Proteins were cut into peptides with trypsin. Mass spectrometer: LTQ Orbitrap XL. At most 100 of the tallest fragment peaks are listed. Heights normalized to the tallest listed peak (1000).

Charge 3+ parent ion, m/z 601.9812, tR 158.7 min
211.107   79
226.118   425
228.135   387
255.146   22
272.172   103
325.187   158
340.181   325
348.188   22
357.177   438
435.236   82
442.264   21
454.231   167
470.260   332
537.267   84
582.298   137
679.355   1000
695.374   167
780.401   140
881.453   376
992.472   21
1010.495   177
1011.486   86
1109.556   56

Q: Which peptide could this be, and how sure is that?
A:
- VQEIPQVETTPFYPR (prob. 0.99)

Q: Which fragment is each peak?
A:
272.17 y2
435.24 y3
582.30 y4
679.36 y5
340.18 y5++
780.40 y6
881.45 y7
1010.50 y8
1109.56 y9
228.14 b2
357.18 b3
470.26 b4
695.37 b6
255.15 y2-NH3
211.11 b2-NH3
442.26 a4
226.12 PQ internal
325.19 PQV internal
454.23 PQVE internal

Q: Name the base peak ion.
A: You are looking at y5 at m/z 679.355, which corresponds to the last 5 residues (PFYPR), charge 1+.

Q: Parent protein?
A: GDP-mannose 4,6-dehydratase (gmd, Q88LX8), residues 145 to 159.